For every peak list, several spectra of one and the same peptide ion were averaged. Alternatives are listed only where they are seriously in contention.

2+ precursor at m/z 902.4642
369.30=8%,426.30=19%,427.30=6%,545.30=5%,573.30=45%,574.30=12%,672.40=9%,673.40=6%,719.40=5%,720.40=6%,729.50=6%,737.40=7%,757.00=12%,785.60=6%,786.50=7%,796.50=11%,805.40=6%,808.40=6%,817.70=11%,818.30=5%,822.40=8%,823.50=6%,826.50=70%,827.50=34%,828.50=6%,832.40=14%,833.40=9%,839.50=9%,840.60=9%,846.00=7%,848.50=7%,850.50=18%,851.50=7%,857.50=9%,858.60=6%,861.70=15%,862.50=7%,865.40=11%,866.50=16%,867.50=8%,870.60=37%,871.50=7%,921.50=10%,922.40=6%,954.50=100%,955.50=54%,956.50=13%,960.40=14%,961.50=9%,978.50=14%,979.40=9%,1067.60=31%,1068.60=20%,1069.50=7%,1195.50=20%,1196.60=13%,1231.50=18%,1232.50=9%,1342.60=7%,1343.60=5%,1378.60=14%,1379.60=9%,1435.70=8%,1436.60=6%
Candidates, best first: {"LGYGAM[Oxidation]QLAGPGVFGPPR": "99%"}
PTMs: oxidation on M6
Calculated mass: 1802.9138 Da
Intensity explained: 75%
Backbone bonds with an ion: 13 of 17
Residues whose order the peaks leave open: Y3-A5, P16-R18
Peak labels:
  369.30 y(3)
  426.30 y(4)
  427.30 y(4) isotope
  573.30 y(5)
  574.30 y(5) isotope
  672.40 y(6)
  719.40 b(7)-H2O
  720.40 b(7)-NH3
  729.50 y(7)
  737.40 b(7)
  808.40 y(8)-H2O
  817.70 y(16)++
  822.40 a(8)
  826.50 y(8)
  827.50 y(8) isotope
  832.40 b(8)-H2O
  846.00 y(17)++
  850.50 b(8)
  851.50 b(8) isotope
  866.50 y(9)-NH3
  867.50 y(9)-NH3 isotope
  921.50 b(9)
  922.40 b(9) isotope
  954.50 y(10)
  955.50 y(10) isotope
  960.40 b(10)-H2O
  978.50 b(10)
  979.40 b(10) isotope
  1067.60 y(11)
  1068.60 y(11) isotope
  1195.50 y(12)
  1196.60 y(12) isotope
  1231.50 b(13)
  1232.50 b(13) isotope
  1342.60 y(13)
  1343.60 y(13) isotope
  1378.60 b(14)
  1379.60 b(14) isotope
  1435.70 b(15)
  1436.60 b(15) isotope

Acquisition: The specimen is from Escherichia coli. Fragmented using CID. Fragment m/z values are accurate only to about 0.5.